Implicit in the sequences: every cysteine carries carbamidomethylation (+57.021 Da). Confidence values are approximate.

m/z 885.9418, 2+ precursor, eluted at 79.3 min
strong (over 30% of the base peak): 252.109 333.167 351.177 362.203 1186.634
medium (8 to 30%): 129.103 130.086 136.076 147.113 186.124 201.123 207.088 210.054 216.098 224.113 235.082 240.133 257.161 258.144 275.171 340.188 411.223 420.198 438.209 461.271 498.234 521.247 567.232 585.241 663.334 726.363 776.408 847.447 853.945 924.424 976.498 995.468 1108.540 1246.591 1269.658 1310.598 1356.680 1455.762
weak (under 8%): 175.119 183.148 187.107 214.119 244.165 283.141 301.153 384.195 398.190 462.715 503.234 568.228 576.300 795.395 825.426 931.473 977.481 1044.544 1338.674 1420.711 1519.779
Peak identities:
m/z 147.113: y1
m/z 275.171: y2
m/z 362.203: y3
m/z 461.271: y4
m/z 576.300: y5
m/z 663.334: y6
m/z 776.408: y7
m/z 847.447: y8
m/z 976.498: y9
m/z 1186.634: y11
m/z 1420.711: y13
m/z 1519.779: y14
m/z 252.109: b2
m/z 351.177: b3
m/z 438.209: b4
m/z 585.241: b5
m/z 795.395: b7
m/z 924.424: b8
m/z 462.715: b8^2
m/z 995.468: b9
m/z 498.234: b9^2
m/z 1108.540: b10
m/z 1310.598: b12
m/z 129.103: y1-H2O
m/z 130.086: y1-NH3
m/z 257.161: y2-H2O
m/z 258.144: y2-NH3
m/z 1455.762: y14-CH4SO
m/z 235.082: b2-NH3
m/z 333.167: b3-H2O
m/z 420.198: b4-H2O
m/z 521.247: b5-CH4SO
m/z 567.232: b5-H2O
m/z 568.228: b5-NH3
m/z 1044.544: b10-CH4SO
m/z 224.113: a2
m/z 186.124: int(NV-CO)
m/z 187.107: int(VS)
m/z 201.123: int(IS)
m/z 214.119: int(NV)
m/z 216.098: int(SQ)
m/z 340.188: int(PIE)
m/z 411.223: int(PIEA)
Possible sequences:
- HNVSM[+15.9949]PIEAISDVSQK - 99%
Modifications: oxidation on M5 | Precursor mass error: +4.1 ppm | Explained intensity: 80% | Bonds covered: 13 of 15 | Precursor neutral mass: 1769.869 Da

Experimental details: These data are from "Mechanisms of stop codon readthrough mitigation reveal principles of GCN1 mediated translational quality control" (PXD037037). The study's record names Caenorhabditis elegans and Homo sapiens. Peptides were produced with trypsin as the protease. Which instrument and fragmentation? Q Exactive HF and HCD.